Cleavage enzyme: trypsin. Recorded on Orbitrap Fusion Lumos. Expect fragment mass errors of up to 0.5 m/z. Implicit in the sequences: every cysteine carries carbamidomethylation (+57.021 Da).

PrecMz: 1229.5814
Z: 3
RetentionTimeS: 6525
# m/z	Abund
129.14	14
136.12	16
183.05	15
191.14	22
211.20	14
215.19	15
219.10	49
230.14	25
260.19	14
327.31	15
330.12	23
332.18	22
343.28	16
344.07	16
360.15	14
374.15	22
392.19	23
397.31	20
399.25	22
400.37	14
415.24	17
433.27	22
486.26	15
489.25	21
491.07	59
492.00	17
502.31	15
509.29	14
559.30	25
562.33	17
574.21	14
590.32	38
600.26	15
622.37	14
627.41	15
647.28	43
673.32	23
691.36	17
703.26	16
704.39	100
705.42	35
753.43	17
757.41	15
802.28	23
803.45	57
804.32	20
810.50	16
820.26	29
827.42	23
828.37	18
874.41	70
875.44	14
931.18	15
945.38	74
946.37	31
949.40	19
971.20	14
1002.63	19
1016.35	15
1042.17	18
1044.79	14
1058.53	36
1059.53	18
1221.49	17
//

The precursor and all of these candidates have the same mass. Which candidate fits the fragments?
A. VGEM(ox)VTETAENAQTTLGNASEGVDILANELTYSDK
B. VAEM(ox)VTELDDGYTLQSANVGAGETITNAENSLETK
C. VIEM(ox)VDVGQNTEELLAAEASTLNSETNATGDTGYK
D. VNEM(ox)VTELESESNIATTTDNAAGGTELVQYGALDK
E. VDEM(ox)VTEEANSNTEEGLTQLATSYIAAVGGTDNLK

Candidate E: VDEM(ox)VTEEANSNTEEGLTQLATSYIAAVGGTDNLK. b and y ion matches: 2 for A, 4 for B, 4 for C, 4 for D and 17 for E.

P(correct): 0.99
Explained peaks:
imm(Y)	136.12
b2	215.19
y2	260.19
b3	344.07
y3	374.15
y4	489.25
b4	491.07
b4 13C	492.00
y5	590.32
y6	647.28
b6-H2O	673.32
b6	691.36
y7	704.39
y7 13C	705.42
b7-H2O	802.28
y8	803.45
y8 13C	804.32
b7	820.26
y9	874.41
y9 13C	875.44
y10	945.38
y10 13C	946.37
b8	949.40
y11	1058.53
y11 13C	1059.53
b11	1221.49